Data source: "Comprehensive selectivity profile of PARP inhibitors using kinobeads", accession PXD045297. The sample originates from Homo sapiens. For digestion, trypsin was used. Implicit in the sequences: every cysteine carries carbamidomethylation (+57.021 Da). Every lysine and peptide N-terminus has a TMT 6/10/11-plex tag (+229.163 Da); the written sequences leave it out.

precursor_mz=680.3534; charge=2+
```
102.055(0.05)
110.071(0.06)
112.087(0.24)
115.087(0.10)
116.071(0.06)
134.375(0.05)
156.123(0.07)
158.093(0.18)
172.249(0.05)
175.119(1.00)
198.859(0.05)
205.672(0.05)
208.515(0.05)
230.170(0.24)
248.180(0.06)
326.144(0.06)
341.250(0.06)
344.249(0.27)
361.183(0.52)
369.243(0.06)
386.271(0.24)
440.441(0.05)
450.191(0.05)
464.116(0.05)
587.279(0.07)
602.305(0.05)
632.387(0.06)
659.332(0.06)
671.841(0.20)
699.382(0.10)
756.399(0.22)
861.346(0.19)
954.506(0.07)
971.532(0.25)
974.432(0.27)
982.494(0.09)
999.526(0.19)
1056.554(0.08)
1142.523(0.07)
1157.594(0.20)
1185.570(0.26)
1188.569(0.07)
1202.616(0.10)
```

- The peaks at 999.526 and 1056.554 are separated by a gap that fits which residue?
  The spacing comes out at 57.028. That corresponds to glycine (G), residue mass 57.021.

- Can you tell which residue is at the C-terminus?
  The residue is arginine (R).

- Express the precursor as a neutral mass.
  Applying (m/z − 1.00728) × 2 yields 1358.692 Da.

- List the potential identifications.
  RLGCGPEGER - 0.99

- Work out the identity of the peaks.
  {"imm. E": 102.055, "imm. R-NH3": 112.087, "y1-NH3": 158.093, "y1": 175.119, "whole tag": 230.170, "y3": 361.183, "b1": 386.271, "y5": 587.279, "parent-NH3²⁺": 671.841, "b4-NH3": 699.382, "b5-NH3": 756.399, "y8": 861.346, "a7": 971.532, "y9": 974.432, "b7-NH3": 982.494, "b7": 999.526, "b8": 1056.554}

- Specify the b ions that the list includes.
  b1, b7 and b8.